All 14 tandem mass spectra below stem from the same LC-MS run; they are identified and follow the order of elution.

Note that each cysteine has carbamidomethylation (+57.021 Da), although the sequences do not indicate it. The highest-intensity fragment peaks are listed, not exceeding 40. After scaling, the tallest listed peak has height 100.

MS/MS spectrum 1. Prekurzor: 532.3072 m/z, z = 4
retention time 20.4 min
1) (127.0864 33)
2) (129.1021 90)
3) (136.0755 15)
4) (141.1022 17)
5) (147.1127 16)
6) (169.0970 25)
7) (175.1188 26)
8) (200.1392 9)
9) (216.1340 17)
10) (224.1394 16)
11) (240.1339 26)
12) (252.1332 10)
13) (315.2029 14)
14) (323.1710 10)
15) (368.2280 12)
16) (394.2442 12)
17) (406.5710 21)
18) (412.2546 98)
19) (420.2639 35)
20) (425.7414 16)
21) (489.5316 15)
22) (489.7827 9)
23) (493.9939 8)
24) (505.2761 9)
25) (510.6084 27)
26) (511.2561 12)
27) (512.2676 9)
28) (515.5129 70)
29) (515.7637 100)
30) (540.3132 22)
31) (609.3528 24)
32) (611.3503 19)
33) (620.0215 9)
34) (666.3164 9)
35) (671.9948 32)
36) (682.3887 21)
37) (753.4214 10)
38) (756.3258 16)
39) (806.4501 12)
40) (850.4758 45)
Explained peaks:
147.11  y1 +K
315.20  y3 +PA
412.25  y4 +P
540.31  y6 +GA
611.35  y7 +A
682.39  y8 +A
753.42  y9 +A
850.48  y10 +P
425.74  y10²⁺
609.35  y14²⁺
406.57  y14³⁺
620.02  y21³⁺
489.53  y22⁴⁺ +P
129.10  y1-H2O
200.14  y2-H2O
394.24  y4-H2O
252.13  b2-NH3
323.17  b3-NH3
240.13  int PAA
368.23  int KPAA
489.78  y22⁴⁺ iso1
Peptide candidates:
  (+43.01)-KPAGPSISKPAAKPAAAGAPPAK, probability 0.99
Elemental formula: C95H160N28O27
Intensity explained: 51%
Source protein: Myosin light chain 6B (MYL6B, P14649)
Organism: Homo sapiens

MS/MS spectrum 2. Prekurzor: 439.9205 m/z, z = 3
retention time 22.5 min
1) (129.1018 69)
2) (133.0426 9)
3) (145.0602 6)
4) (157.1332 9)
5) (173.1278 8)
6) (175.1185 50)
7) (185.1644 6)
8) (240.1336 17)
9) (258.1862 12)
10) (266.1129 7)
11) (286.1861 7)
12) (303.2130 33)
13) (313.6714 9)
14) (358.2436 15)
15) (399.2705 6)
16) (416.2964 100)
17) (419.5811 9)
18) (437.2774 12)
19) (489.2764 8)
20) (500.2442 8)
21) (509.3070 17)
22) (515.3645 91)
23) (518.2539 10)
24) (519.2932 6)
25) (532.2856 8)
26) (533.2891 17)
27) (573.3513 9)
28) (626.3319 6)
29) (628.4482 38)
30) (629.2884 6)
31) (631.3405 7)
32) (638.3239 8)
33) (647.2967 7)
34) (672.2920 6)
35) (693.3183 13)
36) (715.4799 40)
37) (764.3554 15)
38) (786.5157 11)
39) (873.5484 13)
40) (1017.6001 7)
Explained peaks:
175.12  y1 +R
303.21  y2 +K
416.30  y3 +L
515.36  y4 +V
258.19  y4²⁺
628.45  y5 +L
715.48  y6 +S
358.24  y6²⁺
786.52  y7 +A
873.55  y8 +S
437.28  y8²⁺
1017.60  y10 +GS
509.31  y10²⁺
573.35  y11²⁺ +K
286.19  y2-NH3
399.27  y3-NH3
672.29  b7-H2O
145.06  a1
Peptide candidates:
  (+43.01)-EKGSSASLVLKR, probability 0.99
Elemental formula: C55H100N18O19
Intensity explained: 64%
Source protein: Solute carrier family 25 member 3 (SLC25A3, Q00325)
Organism: Homo sapiens

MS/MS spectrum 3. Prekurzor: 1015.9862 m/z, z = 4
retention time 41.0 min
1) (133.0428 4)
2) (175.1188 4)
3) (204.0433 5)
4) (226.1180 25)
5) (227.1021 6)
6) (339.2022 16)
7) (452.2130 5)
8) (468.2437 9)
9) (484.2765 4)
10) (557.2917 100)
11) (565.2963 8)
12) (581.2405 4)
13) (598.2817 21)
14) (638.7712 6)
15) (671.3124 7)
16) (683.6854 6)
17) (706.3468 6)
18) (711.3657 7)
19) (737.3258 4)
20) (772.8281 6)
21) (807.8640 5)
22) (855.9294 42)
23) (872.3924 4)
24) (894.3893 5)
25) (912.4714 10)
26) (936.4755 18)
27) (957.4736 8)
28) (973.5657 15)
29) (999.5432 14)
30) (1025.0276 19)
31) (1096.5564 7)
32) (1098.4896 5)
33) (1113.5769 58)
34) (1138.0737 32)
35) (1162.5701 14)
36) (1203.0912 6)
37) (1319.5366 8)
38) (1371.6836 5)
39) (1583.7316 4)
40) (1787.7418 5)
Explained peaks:
175.12  y1 +R
706.35  y6
1113.58  y10
557.29  y10²⁺
855.93  y16²⁺
912.47  y17²⁺ +I
1025.03  y19²⁺ +PQ
683.69  y19³⁺
1138.07  y21²⁺ +PE
1371.68  y25²⁺
204.04  b1 +(+43.01)-C
581.24  b10²⁺
1319.54  b12 +AS
772.83  b14²⁺ +PQ
1096.56  y10-NH3
226.12  int PQ
227.10  int PE
339.20  int PQL
452.21  int PEPQ
468.24  int PQLE
565.30  int PQLEP
598.28  int PSGQLD
133.04  immonium C(cam)
Peptide candidates:
  (+43.01)-CPEHLTDHGAASPQLEPEPQIPSGQLDPGPRPPSYSR, probability 0.90
Elemental formula: C174H266N52O59S
Intensity explained: 75%
Source protein: EMILIN-3 (EMILIN3, Q9NT22)
Organism: Homo sapiens

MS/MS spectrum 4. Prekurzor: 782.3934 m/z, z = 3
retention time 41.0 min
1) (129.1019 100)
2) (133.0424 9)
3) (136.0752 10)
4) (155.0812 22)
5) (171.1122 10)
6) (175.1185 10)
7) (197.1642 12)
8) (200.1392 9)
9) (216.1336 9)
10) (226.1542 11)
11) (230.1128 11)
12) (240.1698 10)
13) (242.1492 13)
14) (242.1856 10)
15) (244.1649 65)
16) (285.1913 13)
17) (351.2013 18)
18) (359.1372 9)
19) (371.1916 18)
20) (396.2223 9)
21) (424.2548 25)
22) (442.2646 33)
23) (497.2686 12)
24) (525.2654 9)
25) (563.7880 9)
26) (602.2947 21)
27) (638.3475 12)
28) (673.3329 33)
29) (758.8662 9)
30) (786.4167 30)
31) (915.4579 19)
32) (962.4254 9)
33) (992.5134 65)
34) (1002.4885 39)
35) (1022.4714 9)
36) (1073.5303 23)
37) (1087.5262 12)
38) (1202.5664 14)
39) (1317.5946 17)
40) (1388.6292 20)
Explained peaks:
244.16  y2 +PK
442.26  y4 +PT
602.29  y5 +C
673.33  y6 +A
786.42  y7 +L
915.46  y8 +E
1002.49  y9 +S
1073.53  y10 +A
1202.57  y11 +E
1317.59  y12 +D
1388.63  y13 +A
758.87  y14²⁺ +K
1087.53  y20²⁺
285.19  b2 +(+43.01)-KL
129.10  y1-H2O
226.15  y2-H2O
424.25  y4-H2O
1022.47  y19-NH3²⁺
396.22  b3-NH3
525.27  b4-NH3
638.35  b5-NH3
563.79  b10-NH3²⁺
200.14  int KA
216.13  int SK
242.15  int LQ
359.14  int CPT
371.19  int LQE
133.04  immonium C(cam)
Peptide candidates:
  (+43.01)-KLQELSSKADEASELACPTPK, probability 0.99
Elemental formula: C98H165N27O37S
Intensity explained: 75%
Source protein: Fatty acid synthase (FASN, P49327)
Organism: Homo sapiens

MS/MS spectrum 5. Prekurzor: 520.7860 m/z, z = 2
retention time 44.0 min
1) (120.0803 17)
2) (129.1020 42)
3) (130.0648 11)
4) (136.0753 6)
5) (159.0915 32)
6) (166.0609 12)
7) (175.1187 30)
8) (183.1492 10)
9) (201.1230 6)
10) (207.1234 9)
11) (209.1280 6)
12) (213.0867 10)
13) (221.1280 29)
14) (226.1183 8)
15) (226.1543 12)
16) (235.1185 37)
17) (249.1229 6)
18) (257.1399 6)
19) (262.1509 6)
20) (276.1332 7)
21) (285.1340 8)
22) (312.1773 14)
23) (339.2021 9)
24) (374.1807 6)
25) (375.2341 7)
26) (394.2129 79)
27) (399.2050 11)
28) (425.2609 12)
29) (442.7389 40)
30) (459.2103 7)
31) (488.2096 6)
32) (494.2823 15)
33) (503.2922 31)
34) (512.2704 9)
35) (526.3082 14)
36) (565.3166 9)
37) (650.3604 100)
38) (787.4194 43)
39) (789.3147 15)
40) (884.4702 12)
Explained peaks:
175.12  y1 +R
262.15  y2 +S
375.23  y3 +L
503.29  y4 +Q
650.36  y5 +F
787.42  y6 +H
394.21  y6²⁺
884.47  y7 +P
442.74  y7²⁺
129.10  a1
226.15  a2
512.27  precursor-NH3²⁺
201.12  int LS
207.12  int PH-CO
235.12  int PH
257.14  int HF-CO
276.13  int FQ
285.13  int HF
120.08  immonium F
Peptide candidates:
  (+43.01)-LPHFQLSR, probability 0.99
Elemental formula: C47H73N15O12
Intensity explained: 67%
Source protein: Transmembrane protein 33 (TMEM33, P57088)
Organism: Homo sapiens

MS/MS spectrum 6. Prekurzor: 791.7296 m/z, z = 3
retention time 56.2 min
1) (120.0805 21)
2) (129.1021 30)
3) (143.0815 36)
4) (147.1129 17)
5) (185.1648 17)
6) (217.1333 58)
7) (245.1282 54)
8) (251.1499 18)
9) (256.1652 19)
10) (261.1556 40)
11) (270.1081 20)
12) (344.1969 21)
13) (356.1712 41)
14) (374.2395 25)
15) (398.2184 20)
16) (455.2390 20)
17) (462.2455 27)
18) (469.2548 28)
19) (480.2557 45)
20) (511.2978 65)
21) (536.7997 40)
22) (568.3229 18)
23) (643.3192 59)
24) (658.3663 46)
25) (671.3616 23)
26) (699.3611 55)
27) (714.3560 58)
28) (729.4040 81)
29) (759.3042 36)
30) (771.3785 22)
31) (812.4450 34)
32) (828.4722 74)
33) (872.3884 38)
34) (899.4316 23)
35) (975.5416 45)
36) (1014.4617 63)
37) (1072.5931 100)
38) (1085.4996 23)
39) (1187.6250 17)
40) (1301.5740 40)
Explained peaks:
147.11  y1 +K
261.16  y2 +N
374.24  y3 +I
511.30  y4 +H
658.37  y5 +F
729.40  y6 +A
828.47  y7 +V
975.54  y8 +F
1072.59  y9 +P
536.80  y9²⁺
1187.63  y10 +D
143.08  b1 +(+43.01)-V
256.17  b2 +I
480.26  b4 +SH
643.32  b5 +Y
714.36  b6 +A
771.38  b7 +G
899.43  b8 +Q
1014.46  b9 +D
1085.50  b10 +A
1301.57  b12 +TD
129.10  y1-H2O
462.25  b4-H2O
217.13  int PF-CO
245.13  int PF
251.15  int HI
344.20  int PFV
356.17  int AFH
398.22  int FHI
455.24  int VAFH
469.25  int AFHI
699.36  int PFVAFH
120.08  immonium F
Peptide candidates:
  (+43.01)-VISHYAGQDATDPFVAFHINK, probability 0.99
Elemental formula: C108H157N29O32
Intensity explained: 88%
Source protein: Acyl-CoA (8-3)-desaturase (FADS1, O60427)
Organism: Homo sapiens

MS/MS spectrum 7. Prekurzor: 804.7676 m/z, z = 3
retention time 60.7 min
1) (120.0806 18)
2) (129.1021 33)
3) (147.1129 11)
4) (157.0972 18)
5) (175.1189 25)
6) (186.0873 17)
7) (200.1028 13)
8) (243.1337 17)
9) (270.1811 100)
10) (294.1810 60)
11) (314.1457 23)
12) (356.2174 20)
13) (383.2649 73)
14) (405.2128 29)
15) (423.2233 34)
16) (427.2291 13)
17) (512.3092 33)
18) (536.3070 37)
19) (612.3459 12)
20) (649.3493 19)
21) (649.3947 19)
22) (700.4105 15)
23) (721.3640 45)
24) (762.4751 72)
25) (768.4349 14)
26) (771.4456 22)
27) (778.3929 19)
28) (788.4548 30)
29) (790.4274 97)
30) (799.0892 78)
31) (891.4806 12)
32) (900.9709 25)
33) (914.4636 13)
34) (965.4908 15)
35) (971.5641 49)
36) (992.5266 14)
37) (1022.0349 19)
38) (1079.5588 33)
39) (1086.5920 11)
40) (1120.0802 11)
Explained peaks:
175.12  y1 +R
700.41  y7
771.45  y8 +A
971.56  y10 +TV
1086.59  y11 +D
900.97  y17²⁺
965.49  y18²⁺ +E
1022.03  y19²⁺ +L
157.10  b1 +(+43.01)-L
612.35  b5
768.43  b7 +GV
721.36  b12²⁺
1120.08  y21-NH3²⁺
129.10  a1
799.09  precursor-NH3³⁺
186.09  int AGG
Peptide candidates:
  (+43.01)-LGRLEGVCERLDTVAGGLQGLR, probability 0.90
Elemental formula: C100H174N34O33S
Intensity explained: 34%
Source protein: EMILIN-1 (EMILIN1, Q9Y6C2)
Organism: Homo sapiens

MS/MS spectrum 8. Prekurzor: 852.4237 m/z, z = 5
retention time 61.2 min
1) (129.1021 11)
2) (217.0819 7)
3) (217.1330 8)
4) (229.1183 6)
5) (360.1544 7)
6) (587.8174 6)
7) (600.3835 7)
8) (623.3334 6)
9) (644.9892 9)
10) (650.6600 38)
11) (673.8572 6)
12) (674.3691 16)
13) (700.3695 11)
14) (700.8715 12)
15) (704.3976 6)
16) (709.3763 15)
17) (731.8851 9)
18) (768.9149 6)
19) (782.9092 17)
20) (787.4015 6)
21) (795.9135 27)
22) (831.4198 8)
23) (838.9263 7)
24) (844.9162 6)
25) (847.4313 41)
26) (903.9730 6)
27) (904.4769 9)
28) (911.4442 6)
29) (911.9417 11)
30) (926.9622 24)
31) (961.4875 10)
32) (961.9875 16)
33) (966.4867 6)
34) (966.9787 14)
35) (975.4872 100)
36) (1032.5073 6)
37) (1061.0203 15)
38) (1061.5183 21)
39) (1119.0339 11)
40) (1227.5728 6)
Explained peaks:
600.38  y5
674.37  y11²⁺
731.89  y12²⁺ +D
795.91  y13²⁺ +Q
926.96  y15²⁺ +FD
975.49  y16²⁺ +P
650.66  y16³⁺
1032.51  y17²⁺ +N
1061.02  y18²⁺ +G
704.40  b6
587.82  b10²⁺
623.33  b11²⁺ +A
673.86  b12²⁺ +T
709.38  b13²⁺ +A
782.91  b14²⁺ +F
847.43  b15²⁺ +E
903.97  b16²⁺ +L
961.49  b17²⁺ +D
129.10  y1-H2O
787.40  y13-NH3²⁺
844.92  y14-NH3²⁺
966.49  y16-H2O²⁺
966.98  y16-NH3²⁺
700.37  b13-H2O²⁺
217.08  int DT
229.12  int DL
360.15  int PFD
700.87  b13-H2O²⁺ iso1
904.48  b16²⁺ iso1
961.99  b17²⁺ iso1
1061.52  y18²⁺ iso1
Peptide candidates:
  KDLYLASVFHATAFELDTDGNPFDQDIYGREELRSPK, probability 0.90
Elemental formula: C191H285N49O62
Intensity explained: 87%
Source protein: Serpin H1 (SERPINH1, P50454)
Organism: Homo sapiens

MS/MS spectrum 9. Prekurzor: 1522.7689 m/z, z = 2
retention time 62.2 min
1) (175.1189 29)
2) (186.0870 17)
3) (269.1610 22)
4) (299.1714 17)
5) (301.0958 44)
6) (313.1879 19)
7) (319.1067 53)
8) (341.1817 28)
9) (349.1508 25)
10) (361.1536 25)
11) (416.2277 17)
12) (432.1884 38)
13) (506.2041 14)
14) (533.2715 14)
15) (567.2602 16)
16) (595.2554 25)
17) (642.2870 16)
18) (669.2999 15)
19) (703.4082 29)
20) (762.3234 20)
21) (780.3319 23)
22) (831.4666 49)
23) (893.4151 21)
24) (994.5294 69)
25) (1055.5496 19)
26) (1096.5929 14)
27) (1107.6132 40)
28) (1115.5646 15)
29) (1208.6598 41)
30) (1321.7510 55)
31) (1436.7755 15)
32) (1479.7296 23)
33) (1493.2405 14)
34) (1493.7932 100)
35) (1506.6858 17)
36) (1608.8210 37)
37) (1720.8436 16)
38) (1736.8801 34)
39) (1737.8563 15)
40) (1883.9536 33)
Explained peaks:
175.12  y1 +R
703.41  y6
831.47  y7 +Q
994.53  y8 +Y
1107.61  y9 +L
1208.66  y10 +T
1321.75  y11 +L
1436.78  y12 +D
1493.79  y13 +G
1608.82  y14 +D
1736.88  y15 +Q
1883.95  y16 +F
319.11  b3 +ASC
432.19  b4 +L
595.26  b5 +Y
780.33  b7 +GQ
893.42  b8 +L
301.10  b3-H2O
762.32  b7-H2O
567.26  a5
186.09  int GQ
269.16  int PK(+43.01)
299.17  int GQL
349.15  int YGQ
361.15  int SCL
416.23  int PK(+43.01)F
Peptide candidates:
  ASCLYGQLPK(+43.01)FQDGDLTLYQSNTILR, probability 0.99
Elemental formula: C134H210N36O43S
Intensity explained: 79%
Source protein: Glutathione S-transferase P (GSTP1, P09211)
Organism: Homo sapiens

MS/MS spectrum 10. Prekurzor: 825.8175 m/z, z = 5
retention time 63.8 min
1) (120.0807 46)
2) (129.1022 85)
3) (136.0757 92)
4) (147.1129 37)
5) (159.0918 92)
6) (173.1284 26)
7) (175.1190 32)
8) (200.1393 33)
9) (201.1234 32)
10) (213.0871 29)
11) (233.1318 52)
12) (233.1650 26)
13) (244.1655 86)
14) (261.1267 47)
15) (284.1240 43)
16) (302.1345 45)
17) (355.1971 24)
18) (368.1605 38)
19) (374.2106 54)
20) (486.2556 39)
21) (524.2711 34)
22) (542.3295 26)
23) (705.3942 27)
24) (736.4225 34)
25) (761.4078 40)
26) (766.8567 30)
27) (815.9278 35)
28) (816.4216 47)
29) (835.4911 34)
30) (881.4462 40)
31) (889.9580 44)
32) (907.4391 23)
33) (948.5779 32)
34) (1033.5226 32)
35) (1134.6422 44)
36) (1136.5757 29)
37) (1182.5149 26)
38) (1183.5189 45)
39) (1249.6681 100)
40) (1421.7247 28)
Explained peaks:
147.11  y1 +K
244.17  y2 +P
542.33  y5 +GQL
705.39  y6 +Y
1136.58  y10
761.41  y14²⁺
889.96  y16²⁺ +QE
1033.52  y18²⁺ +TW
261.13  b2 +M(+15.99)L
374.21  b3 +L
766.86  b13²⁺
129.10  y1-H2O
524.27  y9-H2O²⁺
881.45  y16-NH3²⁺
907.44  b16-H2O²⁺
233.13  a2
173.13  int VT-CO
200.14  int KA
201.12  int VT
486.26  int KEEV
136.08  immonium Y
159.09  immonium W
Peptide candidates:
  M(+15.99)LLADQGQSWKEEVVTVETWQEGSLKASCLYGQLPK, probability 0.90
Elemental formula: C182H286N46O59S2
Intensity explained: 58%
Source protein: Glutathione S-transferase P (GSTP1, P09211)
Organism: Homo sapiens

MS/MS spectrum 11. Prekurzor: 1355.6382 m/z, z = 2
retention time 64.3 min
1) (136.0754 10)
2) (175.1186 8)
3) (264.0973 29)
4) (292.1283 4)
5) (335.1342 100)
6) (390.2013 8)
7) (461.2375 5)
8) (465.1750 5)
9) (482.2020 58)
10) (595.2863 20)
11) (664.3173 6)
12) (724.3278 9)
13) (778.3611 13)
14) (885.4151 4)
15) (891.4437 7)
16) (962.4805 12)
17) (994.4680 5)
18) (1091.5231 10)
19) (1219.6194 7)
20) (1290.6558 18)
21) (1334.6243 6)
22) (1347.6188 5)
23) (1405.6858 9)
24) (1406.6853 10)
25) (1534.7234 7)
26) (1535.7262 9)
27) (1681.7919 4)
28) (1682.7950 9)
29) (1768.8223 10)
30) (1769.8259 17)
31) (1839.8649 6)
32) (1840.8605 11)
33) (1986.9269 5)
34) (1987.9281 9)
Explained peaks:
175.12  y1 +R
664.32  y5
778.36  y6 +N
891.44  y7 +L
962.48  y8 +A
1091.52  y9 +E
1219.62  y10 +K
1290.66  y11 +A
1405.69  y12 +D
1534.72  y13 +E
1681.79  y14 +F
1768.82  y15 +S
1839.86  y16 +A
1986.93  y17 +F
264.10  b2 +(+43.01)-GY
335.13  b3 +A
482.20  b4 +F
595.29  b5 +I
724.33  b6 +E
390.20  int FIE
461.24  int AFIE
136.08  immonium Y
1406.69  y12 iso1
1535.73  y13 iso1
1769.83  y15 iso1
1840.86  y16 iso1
1987.93  y17 iso1
Peptide candidates:
  (+43.01)-GYAFIEFASFEDAKEALNSCNKR, probability 0.99
Elemental formula: C119H176N32O39S
Intensity explained: 91%
Source protein: Nucleolin (NCL, P19338)
Organism: Homo sapiens

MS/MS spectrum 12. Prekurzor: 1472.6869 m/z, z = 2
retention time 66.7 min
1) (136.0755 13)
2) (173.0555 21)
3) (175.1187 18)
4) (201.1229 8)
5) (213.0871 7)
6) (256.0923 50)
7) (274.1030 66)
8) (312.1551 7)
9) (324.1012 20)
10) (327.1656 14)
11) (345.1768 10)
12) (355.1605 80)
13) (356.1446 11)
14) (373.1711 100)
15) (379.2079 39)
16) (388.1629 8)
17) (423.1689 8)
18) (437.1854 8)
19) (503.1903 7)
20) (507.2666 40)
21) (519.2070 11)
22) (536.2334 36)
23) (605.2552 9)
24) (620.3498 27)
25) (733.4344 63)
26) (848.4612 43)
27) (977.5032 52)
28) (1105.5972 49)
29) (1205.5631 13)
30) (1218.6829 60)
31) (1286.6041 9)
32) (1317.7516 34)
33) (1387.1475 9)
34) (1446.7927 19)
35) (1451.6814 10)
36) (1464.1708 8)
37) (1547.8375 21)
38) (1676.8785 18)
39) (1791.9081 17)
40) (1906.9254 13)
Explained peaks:
175.12  y1 +R
379.21  y3 +GF
507.27  y4 +Q
620.35  y5 +I
733.43  y6 +I
848.46  y7 +D
977.50  y8 +E
1105.60  y9 +K
1218.68  y10 +L
1317.75  y11 +V
1446.79  y12 +E
1547.84  y13 +T
1676.88  y14 +E
1791.91  y15 +D
1906.93  y16 +D
1286.60  y21²⁺
173.06  b1 +(+43.01)-E
274.10  b2 +T
373.17  b3 +V
536.23  b4 +Y
256.09  b2-H2O
355.16  b3-H2O
345.18  a3
1464.17  precursor-NH3²⁺
201.12  int TV
324.10  int YC
388.16  int CLN
423.17  int VYC
437.19  int YCL
503.19  int CLND
136.08  immonium Y
Peptide candidates:
  (+43.01)-ETVYCLNDDDETEVLKEDIIQGFR, probability 0.99
Elemental formula: C125H194N32O48S
Intensity explained: 91%
Source protein: X-ray repair cross-complementing protein 5 (XRCC5, P13010)
Organism: Homo sapiens

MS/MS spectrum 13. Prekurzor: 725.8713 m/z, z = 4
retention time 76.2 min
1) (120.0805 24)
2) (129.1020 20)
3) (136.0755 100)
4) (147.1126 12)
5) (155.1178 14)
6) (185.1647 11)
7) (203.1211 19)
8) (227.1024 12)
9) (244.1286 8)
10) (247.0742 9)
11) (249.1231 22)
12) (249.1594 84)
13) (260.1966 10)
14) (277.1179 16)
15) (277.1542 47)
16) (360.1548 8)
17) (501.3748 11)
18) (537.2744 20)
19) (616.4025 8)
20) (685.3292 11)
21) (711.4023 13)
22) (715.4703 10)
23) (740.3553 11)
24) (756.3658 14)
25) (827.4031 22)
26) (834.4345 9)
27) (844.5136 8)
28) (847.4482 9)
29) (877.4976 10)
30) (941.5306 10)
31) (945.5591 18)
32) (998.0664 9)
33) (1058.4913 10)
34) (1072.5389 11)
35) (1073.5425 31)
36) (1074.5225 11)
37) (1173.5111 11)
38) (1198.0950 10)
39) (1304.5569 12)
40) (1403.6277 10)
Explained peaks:
147.11  y1 +K
260.20  y2 +L
501.37  y4 +KI
616.40  y5 +D
715.47  y6 +V
844.51  y7 +E
945.56  y8 +T
277.15  b2 +YL
129.10  y1-H2O
249.16  a2
244.13  int DK
247.07  int MD
249.12  int FE-CO
277.12  int FE
120.08  immonium F
136.08  immonium Y
Peptide candidates:
  YLVMDEADRILNMDFETEVDKILK, probability 0.90
Elemental formula: C128H206N30O42S2
Intensity explained: 57%
Source protein: Probable ATP-dependent RNA helicase DDX47 (DDX47, Q9H0S4)
Organism: Homo sapiens

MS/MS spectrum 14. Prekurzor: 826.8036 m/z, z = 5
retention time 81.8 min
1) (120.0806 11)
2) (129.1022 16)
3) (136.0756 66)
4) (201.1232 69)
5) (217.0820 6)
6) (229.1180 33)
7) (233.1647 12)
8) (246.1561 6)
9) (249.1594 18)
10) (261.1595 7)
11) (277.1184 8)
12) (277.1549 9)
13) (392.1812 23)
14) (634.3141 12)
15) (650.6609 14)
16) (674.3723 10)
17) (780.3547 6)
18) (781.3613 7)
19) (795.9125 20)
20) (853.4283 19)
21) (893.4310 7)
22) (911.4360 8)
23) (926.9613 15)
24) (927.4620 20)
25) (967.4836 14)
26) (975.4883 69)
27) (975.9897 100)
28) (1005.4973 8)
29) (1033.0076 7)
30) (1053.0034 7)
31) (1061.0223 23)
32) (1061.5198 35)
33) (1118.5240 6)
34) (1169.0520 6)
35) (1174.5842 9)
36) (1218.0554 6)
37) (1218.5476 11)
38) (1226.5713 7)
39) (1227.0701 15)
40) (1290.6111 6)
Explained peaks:
674.37  y11²⁺
795.91  y13²⁺ +QD
853.43  y14²⁺ +D
926.96  y15²⁺ +F
975.49  y16²⁺ +P
650.66  y16³⁺
1061.02  y18²⁺ +GN
1118.52  y19²⁺ +D
1169.05  y20²⁺ +T
1226.57  y21²⁺ +D
229.12  b2 +DL
392.18  b3 +Y
129.10  y1-H2O
1218.06  y21-NH3²⁺
201.12  a2
217.08  int DT
249.16  int LY-CO
277.12  int FE
277.15  int LY
120.08  immonium F
136.08  immonium Y
927.46  y15²⁺ iso1
975.99  y16²⁺ iso1
1061.52  y18²⁺ iso1
1218.55  y21-NH3²⁺ iso1
1227.07  y21²⁺ iso1
Peptide candidates:
  DLYLASVFHATAFELDTDGNPFDQDIYGREELRSPK, probability 0.90
Elemental formula: C185H273N47O61
Intensity explained: 85%
Source protein: Serpin H1 (SERPINH1, P50454)
Organism: Homo sapiens

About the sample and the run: Species of origin: Homo sapiens. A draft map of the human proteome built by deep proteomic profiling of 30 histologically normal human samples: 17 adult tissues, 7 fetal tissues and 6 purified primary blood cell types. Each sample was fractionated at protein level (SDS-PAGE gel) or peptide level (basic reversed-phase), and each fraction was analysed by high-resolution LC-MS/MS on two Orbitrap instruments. Conditions of this sample: clinical group: histologically normal; time: fetal; material: testis; extract: basic reversed-phase peptide fractionation; method: basic reversed-phase fractionation, LTQ Orbitrap Elite; fraction: 23. Enzyme: trypsin. How were the ions fragmented? By HCD.